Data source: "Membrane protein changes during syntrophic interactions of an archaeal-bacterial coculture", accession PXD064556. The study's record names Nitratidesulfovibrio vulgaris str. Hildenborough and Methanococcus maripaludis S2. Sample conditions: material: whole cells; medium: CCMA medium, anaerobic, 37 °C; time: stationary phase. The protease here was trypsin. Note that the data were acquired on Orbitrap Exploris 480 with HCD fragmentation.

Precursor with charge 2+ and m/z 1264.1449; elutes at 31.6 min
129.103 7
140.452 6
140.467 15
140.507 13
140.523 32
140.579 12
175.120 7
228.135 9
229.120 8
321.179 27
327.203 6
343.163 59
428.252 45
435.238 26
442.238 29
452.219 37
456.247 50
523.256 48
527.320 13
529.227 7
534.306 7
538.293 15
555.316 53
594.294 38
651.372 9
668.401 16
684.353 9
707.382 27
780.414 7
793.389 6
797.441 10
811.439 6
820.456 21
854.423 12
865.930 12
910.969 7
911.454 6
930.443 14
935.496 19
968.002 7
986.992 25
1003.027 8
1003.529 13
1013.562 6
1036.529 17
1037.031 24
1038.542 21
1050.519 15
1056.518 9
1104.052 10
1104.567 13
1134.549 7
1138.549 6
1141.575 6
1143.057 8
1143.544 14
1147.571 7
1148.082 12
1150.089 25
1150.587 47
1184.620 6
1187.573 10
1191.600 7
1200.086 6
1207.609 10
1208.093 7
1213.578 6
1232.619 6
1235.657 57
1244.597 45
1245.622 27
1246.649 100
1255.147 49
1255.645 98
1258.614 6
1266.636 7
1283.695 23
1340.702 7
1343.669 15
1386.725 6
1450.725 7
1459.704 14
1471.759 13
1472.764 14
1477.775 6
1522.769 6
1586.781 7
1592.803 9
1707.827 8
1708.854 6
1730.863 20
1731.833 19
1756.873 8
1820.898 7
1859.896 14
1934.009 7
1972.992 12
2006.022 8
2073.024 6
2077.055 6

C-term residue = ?
K, lysine.

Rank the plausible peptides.
IDNIVIEGSDKVGHDDILAAMSSK
ID confidence: near certain

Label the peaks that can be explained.
321.179 y3, 452.219 y4, 523.256 y5, 594.294 y6, 707.382 y7, 820.456 y8, 935.496 y9, 1050.519 y10, 1187.573 y11, 1244.597 y12, 1343.669 y13, 1471.759 y14, 1586.781 y15, 1730.863 y17, 865.930 y17++, 1859.896 y18, 930.443 y18++, 1972.992 y19, 986.992 y19++, 1036.529 y20++, 1150.089 y22++, 1207.609 y23++, 229.120 b2, 343.163 b3, 456.247 b4, 555.316 b5, 668.401 b6, 797.441 b7, 1056.518 b10, 1184.620 b11, 1283.695 b12, 1340.702 b13, 1477.775 b14, 1592.803 b15, 1707.827 b16, 854.423 b16++, 1820.898 b17, 910.969 b17++, 1934.009 b18, 1003.027 b19++, 1038.542 b20++, 1104.052 b21++, 1147.571 b22++, 129.103 y1-H2O, 1141.575 y22-NH3++, 538.293 b5-NH3, 651.372 b6-NH3, 780.414 b7-NH3, 1138.549 b22-H2O++, 428.252 a4, 527.320 a5, 1255.147 p-H2O++, 1255.645 p-NH3++, 228.135 internal-NI, 327.203 internal-NIV, 1003.529 b19++ M+1, 1037.031 y20++ M+1, 1148.082 b22++ M+1, 1150.587 y22++ M+1, 1472.764 y14 M+1

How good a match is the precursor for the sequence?
With a calculated m/z of 1264.1391, the error comes to +4.6 ppm.

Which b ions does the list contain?
b2, b3, b4, b5, b6, b7, b10, b11, b12, b13, b14, b15, b16, b17, b18, b19, b20, b21 and b22.